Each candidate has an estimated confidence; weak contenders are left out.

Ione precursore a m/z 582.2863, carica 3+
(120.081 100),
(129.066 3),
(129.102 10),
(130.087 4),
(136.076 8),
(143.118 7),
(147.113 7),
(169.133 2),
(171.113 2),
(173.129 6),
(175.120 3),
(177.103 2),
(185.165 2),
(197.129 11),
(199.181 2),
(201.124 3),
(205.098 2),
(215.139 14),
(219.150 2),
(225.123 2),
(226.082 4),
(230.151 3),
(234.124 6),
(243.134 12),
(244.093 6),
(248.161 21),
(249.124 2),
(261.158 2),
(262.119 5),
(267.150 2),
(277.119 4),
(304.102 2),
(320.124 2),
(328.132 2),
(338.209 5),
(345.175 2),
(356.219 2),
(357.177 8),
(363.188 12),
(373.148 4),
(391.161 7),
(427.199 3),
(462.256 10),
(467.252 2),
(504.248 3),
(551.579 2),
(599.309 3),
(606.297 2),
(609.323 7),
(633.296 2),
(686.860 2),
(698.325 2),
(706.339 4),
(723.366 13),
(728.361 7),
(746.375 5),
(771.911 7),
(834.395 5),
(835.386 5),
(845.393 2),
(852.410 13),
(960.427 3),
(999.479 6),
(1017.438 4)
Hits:
1. EILENFFENFVDTK (99%)
Mods: none; Calculated mass: 1743.8356 Da; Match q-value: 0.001; Observed mass: 1743.837 Da
Peak labels: Imm-F at 120.08 | y1-H2O at 129.10 | y1-NH3 at 130.09 | y1 at 147.11 | a2 at 215.14 | b2-H2O at 225.12 | internal EN-H2O at 226.08 | y2-H2O at 230.15 | internal NF-CO at 234.12 | b2 at 243.13 | internal EN at 244.09 | y2 at 248.16 | internal FE-CO at 249.12 | internal NF at 262.12 | internal FE at 277.12 | b3-H2O at 338.21 | y3-H2O at 345.18 | b3 at 356.22 | internal LEN at 357.18 | y3 at 363.19 | internal ENF-H2O at 373.15 | internal ENF at 391.16 | y4 at 462.26 | b4-H2O at 467.25 | internal LENF at 504.25 | b5 at 599.31 | y5 at 609.32 | y6-NH3 at 706.34 | y6 at 723.37 | b6-H2O at 728.36 | b6 at 746.38 | y7-H2O at 834.40 | y7-NH3 at 835.39 | y7 at 852.41 | y8 at 999.48

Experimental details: Source species: Maribacter sp. MAR_2009_72. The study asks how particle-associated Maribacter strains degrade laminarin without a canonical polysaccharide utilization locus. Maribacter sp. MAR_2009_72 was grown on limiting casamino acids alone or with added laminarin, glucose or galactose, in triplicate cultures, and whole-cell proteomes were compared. Conditions of this sample: strain: MAR_2009_72 (DSM 29384); material: cells; medium: HaHa_100V with 0.3 g/L casamino acids; treatment: galactose; dose: 2 g/L; time: harvest at OD600 0.25. The digesting enzyme was trypsin. Mass spectrometer Q Exactive HF, fragmentation HCD.